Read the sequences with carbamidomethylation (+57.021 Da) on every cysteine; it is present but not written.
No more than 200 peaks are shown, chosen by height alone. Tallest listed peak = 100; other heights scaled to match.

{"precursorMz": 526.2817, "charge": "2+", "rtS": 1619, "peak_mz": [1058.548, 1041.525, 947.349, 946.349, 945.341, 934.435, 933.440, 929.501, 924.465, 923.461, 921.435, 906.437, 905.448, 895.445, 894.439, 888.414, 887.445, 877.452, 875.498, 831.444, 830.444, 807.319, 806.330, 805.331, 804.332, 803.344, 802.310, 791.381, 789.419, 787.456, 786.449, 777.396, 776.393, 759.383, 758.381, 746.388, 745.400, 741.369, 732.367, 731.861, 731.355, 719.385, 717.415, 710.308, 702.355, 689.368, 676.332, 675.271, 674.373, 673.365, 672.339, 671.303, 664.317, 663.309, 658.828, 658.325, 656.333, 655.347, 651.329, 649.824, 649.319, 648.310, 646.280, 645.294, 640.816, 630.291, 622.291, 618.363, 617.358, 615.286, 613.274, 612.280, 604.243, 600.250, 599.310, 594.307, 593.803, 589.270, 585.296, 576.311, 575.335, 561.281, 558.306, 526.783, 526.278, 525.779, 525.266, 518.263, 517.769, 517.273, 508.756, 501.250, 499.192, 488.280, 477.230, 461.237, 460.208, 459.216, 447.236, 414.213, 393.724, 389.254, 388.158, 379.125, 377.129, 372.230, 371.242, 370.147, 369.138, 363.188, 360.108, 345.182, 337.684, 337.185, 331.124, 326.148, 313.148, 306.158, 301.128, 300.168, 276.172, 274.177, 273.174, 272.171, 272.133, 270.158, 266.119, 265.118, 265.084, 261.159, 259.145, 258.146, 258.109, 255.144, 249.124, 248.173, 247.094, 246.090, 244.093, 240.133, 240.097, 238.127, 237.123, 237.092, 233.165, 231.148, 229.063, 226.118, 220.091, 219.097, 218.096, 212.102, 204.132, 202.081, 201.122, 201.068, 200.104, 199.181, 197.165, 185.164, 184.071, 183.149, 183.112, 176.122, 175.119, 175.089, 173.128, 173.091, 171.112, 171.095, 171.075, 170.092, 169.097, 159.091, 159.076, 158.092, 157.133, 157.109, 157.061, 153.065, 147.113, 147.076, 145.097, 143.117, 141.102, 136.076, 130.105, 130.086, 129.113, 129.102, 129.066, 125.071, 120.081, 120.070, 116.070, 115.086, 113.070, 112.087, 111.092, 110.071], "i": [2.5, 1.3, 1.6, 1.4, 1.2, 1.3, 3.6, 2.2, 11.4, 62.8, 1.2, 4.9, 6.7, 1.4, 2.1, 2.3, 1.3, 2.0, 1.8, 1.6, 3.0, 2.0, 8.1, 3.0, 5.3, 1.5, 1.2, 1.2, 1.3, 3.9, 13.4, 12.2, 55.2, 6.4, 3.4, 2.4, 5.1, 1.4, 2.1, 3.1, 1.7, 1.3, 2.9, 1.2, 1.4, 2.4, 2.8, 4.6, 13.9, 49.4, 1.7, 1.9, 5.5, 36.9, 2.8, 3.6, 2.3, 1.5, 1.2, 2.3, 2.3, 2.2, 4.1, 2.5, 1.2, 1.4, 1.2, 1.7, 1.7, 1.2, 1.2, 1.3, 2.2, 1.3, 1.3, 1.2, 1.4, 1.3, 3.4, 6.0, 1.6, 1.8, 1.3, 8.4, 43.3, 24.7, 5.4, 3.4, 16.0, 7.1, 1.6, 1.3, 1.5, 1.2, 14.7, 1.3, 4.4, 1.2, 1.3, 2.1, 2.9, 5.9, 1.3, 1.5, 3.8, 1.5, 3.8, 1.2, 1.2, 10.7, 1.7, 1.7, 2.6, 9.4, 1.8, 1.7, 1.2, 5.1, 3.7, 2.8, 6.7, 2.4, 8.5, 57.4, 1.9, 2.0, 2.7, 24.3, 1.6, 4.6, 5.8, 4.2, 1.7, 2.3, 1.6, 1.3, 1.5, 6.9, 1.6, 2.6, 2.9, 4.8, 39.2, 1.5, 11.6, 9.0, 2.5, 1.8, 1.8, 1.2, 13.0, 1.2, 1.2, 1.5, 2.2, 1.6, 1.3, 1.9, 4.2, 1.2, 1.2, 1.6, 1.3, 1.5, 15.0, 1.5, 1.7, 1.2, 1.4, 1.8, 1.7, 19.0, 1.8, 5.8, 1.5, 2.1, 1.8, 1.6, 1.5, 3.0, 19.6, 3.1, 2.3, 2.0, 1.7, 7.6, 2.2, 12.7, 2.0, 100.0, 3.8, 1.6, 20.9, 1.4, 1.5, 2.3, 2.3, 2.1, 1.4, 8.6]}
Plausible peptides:
  KFIWNSEK, near certain, 99%
Error: -0.9 ppm
Matched intensity: 45%
Measured neutral mass: 1050.549 Da
Order not shown by the fragments: S6-E7
Annotation: 147.113 = y1, 363.188 = y3, 477.230 = y4, 663.309 = y5, 776.393 = y6, 923.461 = y7, 276.172 = b2, 389.254 = b3, 575.335 = b4, 905.448 = b7, 129.102 = y1-H2O, 130.086 = y1-NH3, 258.146 = y2-H2O, 459.216 = y4-H2O, 460.208 = y4-NH3, 645.294 = y5-H2O, 646.280 = y5-NH3, 758.381 = y6-H2O, 906.437 = y7-NH3, 259.145 = b2-NH3, 371.242 = b3-H2O, 372.230 = b3-NH3, 558.306 = b4-NH3, 759.383 = b6-NH3, 887.445 = b7-H2O, 248.173 = a2, 877.452 = a7, 517.273 = precursor-H2O²⁺, 517.769 = precursor-NH3²⁺, 526.278 = precursor²⁺, 331.124 = int. NSE, 388.158 = int. WNS, 414.213 = int. IWN, 447.236 = int. FIW, 561.281 = int. FIWN, 120.081 = imm F, 159.091 = imm W, 130.105 = y1-H2O M+1, 526.783 = precursor²⁺ M+1, 664.317 = y5 M+1, 777.396 = y6 M+1, 924.465 = y7 M+1

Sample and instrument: The study covers Homo sapiens and Mus musculus. Conditions of this sample: strain: C57BL/6; material: cerebellum; genotype: Sacs knockout; extract: whole tissue lysate (8 M urea); method: Orbitrap Exploris 480. The digesting enzyme was trypsin. The technique used to fragment the peptides was HCD.